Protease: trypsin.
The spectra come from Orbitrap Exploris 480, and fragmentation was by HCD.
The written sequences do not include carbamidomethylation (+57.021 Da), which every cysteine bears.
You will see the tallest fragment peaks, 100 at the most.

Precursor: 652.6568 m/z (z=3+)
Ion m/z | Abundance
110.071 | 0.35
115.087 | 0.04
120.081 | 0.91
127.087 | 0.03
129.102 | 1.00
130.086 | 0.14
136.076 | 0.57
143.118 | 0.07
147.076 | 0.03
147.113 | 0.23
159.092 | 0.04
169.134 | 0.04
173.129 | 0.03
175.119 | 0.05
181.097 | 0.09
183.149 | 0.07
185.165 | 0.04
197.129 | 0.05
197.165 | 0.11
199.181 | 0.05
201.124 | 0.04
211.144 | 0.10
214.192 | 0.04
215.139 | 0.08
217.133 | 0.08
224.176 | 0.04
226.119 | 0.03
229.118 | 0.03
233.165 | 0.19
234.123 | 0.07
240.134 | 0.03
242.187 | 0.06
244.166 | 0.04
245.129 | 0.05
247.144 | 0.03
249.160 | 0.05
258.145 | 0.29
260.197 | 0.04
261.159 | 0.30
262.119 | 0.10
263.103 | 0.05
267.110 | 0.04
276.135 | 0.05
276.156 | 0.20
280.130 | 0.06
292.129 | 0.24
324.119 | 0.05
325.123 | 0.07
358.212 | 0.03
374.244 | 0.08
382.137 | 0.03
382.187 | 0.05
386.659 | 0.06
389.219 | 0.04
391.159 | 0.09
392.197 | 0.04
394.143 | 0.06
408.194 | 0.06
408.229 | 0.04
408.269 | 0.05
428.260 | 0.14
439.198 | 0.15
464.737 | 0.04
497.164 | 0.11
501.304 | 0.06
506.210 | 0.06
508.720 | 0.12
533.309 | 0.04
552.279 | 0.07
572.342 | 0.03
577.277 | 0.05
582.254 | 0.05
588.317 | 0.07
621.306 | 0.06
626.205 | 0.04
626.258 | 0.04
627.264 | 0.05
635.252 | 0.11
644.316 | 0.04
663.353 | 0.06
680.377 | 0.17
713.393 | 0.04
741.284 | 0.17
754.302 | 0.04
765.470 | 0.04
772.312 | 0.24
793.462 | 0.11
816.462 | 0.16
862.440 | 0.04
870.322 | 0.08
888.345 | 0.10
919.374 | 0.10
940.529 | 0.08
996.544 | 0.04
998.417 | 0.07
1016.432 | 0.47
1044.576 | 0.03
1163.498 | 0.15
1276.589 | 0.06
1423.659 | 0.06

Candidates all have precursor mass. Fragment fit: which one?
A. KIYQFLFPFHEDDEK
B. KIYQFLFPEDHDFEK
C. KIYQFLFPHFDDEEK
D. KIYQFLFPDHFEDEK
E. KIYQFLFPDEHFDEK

(A)
b and y ions matched to peaks: 18 for A, 14 for B, 15 for C, 14 for D and 14 for E.

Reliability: firm, 99%
What each peak is:
m/z 110.071: Imm-H
m/z 120.081: Imm-F
m/z 129.102: y1-H2O
m/z 130.086: y1-NH3
m/z 136.076: Imm-Y
m/z 147.113: y1
m/z 214.192: a2
m/z 217.133: int FP-CO
m/z 224.176: b2-H2O
m/z 233.165: int FL-CO
m/z 242.187: b2
m/z 245.129: int FP
m/z 258.145: y2-H2O
m/z 261.159: int FL
m/z 267.110: int HE
m/z 276.135: int QF
m/z 276.156: y2
m/z 292.129: int YQ
m/z 358.212: int LFP
m/z 382.137: int HED
m/z 382.187: int PFH
m/z 386.659: y6²⁺
m/z 389.219: int QFL
m/z 392.197: int FPF
m/z 408.229: int FLF
m/z 439.198: int YQF
m/z 497.164: int HEDD
m/z 506.210: y4
m/z 508.720: y8²⁺
m/z 533.309: b4
m/z 552.279: int IYQF
m/z 582.254: y9²⁺
m/z 626.258: int PFHED
m/z 635.252: y5
m/z 663.353: b5-NH3
m/z 680.377: b5
m/z 741.284: int PFHEDD
m/z 754.302: y6-H2O
m/z 765.470: a6
m/z 772.312: y6
m/z 793.462: b6
m/z 919.374: y7
m/z 940.529: b7
m/z 998.417: y8-H2O
m/z 1016.432: y8
m/z 1163.498: y9
m/z 1276.589: y10
m/z 1423.659: y11